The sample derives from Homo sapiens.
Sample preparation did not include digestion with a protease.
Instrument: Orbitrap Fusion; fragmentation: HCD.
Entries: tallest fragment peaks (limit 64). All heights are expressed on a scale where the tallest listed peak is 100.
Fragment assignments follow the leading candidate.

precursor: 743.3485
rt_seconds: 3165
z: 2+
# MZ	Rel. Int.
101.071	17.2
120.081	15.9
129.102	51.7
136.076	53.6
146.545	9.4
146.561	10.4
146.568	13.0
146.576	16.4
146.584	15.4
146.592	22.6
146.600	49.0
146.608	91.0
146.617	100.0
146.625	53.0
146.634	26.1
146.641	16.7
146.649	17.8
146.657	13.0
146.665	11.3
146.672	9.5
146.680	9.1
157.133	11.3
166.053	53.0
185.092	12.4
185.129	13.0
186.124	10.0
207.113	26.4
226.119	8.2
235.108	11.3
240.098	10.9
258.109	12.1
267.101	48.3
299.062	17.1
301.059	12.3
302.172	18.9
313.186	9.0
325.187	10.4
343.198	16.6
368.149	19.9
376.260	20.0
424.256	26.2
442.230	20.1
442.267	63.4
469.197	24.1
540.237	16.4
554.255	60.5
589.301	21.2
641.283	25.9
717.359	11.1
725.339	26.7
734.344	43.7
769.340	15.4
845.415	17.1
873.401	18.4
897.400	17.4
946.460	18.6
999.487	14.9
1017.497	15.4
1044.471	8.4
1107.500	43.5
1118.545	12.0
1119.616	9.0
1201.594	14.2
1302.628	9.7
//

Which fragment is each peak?
y1+	166.053
y2+	267.101
y3+	368.149
y4+	469.197
y5+	540.237
y6+	641.283
y7+	769.340
y8+	897.400
y9+	1044.471
b2+	185.129
b3+	313.186
b4+	442.230
b5+	589.301
b6+	717.359
b7+	845.415
b8+	946.460
b9+	1017.497
b10+	1118.545
b9-H2O+	999.487
b11-H2O+	1201.594
b12-H2O+	1302.628
a2+	157.133
p-H2O++	734.344
immonium Q	101.071
immonium F	120.081

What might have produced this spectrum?
- ALQEFQQTATTTM[Oxidation], 99%

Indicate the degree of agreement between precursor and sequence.
The m/z calculates to 743.3481, so the error is +0.5 ppm.

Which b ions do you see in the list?
b2, b3, b4, b5, b6, b7, b8, b9 and b10.